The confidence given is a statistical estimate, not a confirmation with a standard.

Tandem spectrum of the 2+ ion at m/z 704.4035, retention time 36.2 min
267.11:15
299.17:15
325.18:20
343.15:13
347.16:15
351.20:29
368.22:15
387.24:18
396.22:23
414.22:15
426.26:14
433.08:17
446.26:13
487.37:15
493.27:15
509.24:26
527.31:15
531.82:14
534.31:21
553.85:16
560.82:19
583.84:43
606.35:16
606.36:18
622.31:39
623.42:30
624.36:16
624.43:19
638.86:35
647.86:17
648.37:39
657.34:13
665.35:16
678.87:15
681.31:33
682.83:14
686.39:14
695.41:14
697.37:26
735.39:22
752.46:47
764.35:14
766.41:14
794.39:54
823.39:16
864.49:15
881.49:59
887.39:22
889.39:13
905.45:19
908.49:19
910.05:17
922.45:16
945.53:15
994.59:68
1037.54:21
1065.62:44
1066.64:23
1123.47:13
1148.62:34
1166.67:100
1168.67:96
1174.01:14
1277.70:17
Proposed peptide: LQTALEEHLILK (very strong, 99%)
PTMs: none; Formula: C64H110N16O19; Mass error: -14.8 ppm; Explained intensity: 38%; Backbone bonds with an ion: 9 of 11; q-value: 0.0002
Fragment matches:
m/z 325.18: b3-H2O
m/z 368.22: y6-NH3(2+)
m/z 396.22: b4-H2O
m/z 493.27: int. EHLI
m/z 527.31: b5
m/z 583.84: y10(2+)
m/z 623.42: y5
m/z 638.86: y11-H2O(2+)
m/z 647.86: y11(2+)
m/z 752.46: y6
m/z 881.49: y7
m/z 922.45: b8
m/z 994.59: y8
m/z 1065.62: y9
m/z 1148.62: b10
m/z 1166.67: y10
m/z 1277.70: y11-NH3

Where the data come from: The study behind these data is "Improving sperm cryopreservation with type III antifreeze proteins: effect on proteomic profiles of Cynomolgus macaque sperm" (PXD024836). Experimental condition: organism: Macaca fascicularis; material: sperm. The digest was prepared with trypsin. For these measurements the instrument was timsTOF Pro.